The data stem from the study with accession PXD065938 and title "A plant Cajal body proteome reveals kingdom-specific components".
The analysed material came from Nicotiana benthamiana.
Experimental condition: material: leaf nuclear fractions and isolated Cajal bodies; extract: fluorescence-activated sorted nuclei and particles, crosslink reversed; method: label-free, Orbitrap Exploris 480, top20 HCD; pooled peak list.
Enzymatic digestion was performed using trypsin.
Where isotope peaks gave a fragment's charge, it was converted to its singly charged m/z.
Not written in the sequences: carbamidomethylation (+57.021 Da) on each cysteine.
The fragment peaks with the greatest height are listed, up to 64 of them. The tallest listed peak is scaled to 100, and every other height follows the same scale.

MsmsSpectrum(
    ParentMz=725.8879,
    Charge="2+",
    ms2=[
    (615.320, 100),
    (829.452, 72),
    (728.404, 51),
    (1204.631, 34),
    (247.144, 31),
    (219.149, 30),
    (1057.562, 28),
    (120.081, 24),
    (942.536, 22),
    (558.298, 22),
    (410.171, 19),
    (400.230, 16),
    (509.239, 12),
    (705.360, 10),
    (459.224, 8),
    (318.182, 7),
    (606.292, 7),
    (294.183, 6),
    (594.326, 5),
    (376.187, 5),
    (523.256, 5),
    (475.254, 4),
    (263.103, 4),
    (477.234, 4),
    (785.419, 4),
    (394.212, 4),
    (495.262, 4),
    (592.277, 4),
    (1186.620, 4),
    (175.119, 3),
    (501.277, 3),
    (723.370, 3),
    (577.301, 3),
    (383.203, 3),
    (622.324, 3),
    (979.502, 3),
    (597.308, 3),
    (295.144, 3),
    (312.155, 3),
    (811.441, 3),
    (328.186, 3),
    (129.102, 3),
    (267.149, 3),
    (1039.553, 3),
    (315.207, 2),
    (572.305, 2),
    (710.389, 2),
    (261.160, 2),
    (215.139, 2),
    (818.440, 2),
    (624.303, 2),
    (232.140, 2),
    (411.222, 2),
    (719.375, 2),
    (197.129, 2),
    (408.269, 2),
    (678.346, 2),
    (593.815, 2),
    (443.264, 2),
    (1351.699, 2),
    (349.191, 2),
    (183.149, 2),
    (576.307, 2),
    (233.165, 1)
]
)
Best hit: VFFDLTIGGTPAGR
Assignment confidence: 99%
Monoisotopic mass: 1449.7616 Da; Mass error: -0.3 ppm; Share of listed intensity explained: 87%; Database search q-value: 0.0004; Residues the ladder does not order: P11-A12
Ions assigned: immonium F = 120.081 | y1 = 175.119 | int(LT-H2O) = 197.129 | int(LT) = 215.139 | a2 = 219.149 | y2 = 232.140 | b2 = 247.144 | int(FD) = 263.103 | int(FF-CO) = 267.149 | int(FF) = 295.144 | int(FDL) = 376.187 | y4-NH3 = 383.203 | b3 = 394.212 | y4 = 400.230 | int(FFD) = 410.171 | int(FDLT) = 477.234 | y5 = 501.277 | b4 = 509.239 | int(FFDL) = 523.256 | y6 = 558.298 | y12-H2O²⁺ = 593.815 | a5 = 594.326 | y7-H2O = 597.308 | y7 = 615.320 | b5 = 622.324 | b6-H2O = 705.360 | y8-H2O = 710.389 | b6 = 723.370 | y8 = 728.404 | y9-H2O = 811.441 | b7-H2O = 818.440 | y9 = 829.452 | y10 = 942.536 | y11-H2O = 1039.553 | y11 = 1057.562 | y12-H2O = 1186.620 | y12 = 1204.631 | y13 = 1351.699